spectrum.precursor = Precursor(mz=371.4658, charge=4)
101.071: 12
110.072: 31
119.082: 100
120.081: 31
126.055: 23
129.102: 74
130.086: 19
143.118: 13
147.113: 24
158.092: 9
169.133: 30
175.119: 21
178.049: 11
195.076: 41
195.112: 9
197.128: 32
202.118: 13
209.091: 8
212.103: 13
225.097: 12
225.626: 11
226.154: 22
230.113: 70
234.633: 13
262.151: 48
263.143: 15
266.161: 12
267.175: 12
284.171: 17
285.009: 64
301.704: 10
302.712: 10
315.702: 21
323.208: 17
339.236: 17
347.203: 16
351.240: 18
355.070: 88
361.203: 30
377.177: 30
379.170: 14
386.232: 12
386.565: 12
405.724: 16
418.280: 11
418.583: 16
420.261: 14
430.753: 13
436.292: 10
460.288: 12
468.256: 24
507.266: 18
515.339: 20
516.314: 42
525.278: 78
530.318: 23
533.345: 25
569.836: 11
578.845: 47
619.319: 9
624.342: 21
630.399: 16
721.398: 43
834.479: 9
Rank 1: TQPPPKLPVGPSHK
Chance of being right: 0.99
Next best: none in contention
Molecular formula: C68H111N19O18
Mass error: -0.9 ppm
Explained intensity: 49%
Bonds covered: 10 of 13
Protein: NADH dehydrogenase [ubiquinone] 1 alpha subcomplex subunit 7 (Ndufa7, Q9Z1P6)
Organism: Mus musculus
Assignments:
m/z 525.278: y(5)
m/z 129.102: y(1)-18
m/z 230.113: b(2)
m/z 578.845: y(11)^2+
m/z 721.398: y(7)
m/z 110.072: imm(H)
m/z 361.203: y(7)^2+
m/z 533.345: int. PPPKL
m/z 468.256: y(4)
m/z 147.113: y(1)
m/z 530.318: y(10)^2+
m/z 624.342: y(6)
m/z 130.086: y(1)-17
m/z 507.266: y(5)-18
m/z 339.236: int. PKL
m/z 284.171: y(2)
m/z 323.208: int. PPK
m/z 418.583: y(12)^3+
m/z 630.399: int. PPPKLP
m/z 263.143: y(5)^2+
m/z 420.261: int. PPPK
m/z 379.170: int. GPSH
m/z 202.118: a(2)
m/z 234.633: y(4)^2+
m/z 212.103: b(2)-18
m/z 101.071: imm(Q)
m/z 386.565: y(11)^3+ 13C
m/z 386.232: y(11)^3+
m/z 266.161: y(2)-18
m/z 225.626: y(4)-18^2+
m/z 569.836: y(11)-18^2+
m/z 436.292: int. PPKL
m/z 834.479: y(8)

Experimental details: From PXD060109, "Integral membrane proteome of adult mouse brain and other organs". Sample organism: Mus musculus. Recorded for this sample: genotype: wild type; material: heart; extract: integral membrane fraction (carbonate-extracted); time: adult. Digested with trypsin.